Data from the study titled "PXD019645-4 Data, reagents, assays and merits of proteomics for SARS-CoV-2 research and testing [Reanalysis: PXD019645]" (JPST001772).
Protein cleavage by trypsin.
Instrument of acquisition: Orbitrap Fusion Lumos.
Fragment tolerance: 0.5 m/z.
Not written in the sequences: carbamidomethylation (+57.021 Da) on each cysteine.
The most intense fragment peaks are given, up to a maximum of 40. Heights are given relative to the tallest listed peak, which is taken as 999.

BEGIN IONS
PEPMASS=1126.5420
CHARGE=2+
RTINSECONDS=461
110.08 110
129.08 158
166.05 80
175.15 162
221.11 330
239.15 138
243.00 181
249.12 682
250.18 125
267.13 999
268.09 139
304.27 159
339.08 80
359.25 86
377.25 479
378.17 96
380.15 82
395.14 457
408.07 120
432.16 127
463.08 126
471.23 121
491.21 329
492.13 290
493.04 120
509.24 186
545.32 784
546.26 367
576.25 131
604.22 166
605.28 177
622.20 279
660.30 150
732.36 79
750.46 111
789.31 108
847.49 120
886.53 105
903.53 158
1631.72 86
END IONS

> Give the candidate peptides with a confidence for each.
EHQNIQDLEIENEDLKER
Certainty: confident, 99%

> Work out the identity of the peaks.
  175.15 y1
  304.27 y2
  432.16 y3
  545.32 y4
  660.30 y5
  789.31 y6
  903.53 y7
  267.13 b2
  395.14 b3
  509.24 b4
  622.20 b5
  750.46 b6
  249.12 b2-H2O
  377.25 b3-H2O
  491.21 b4-H2O
  604.22 b5-H2O
  605.28 b5-NH3
  732.36 b6-H2O
  847.49 b7-H2O
  239.15 a2
  110.08 immonium H
  546.26 y4 isotope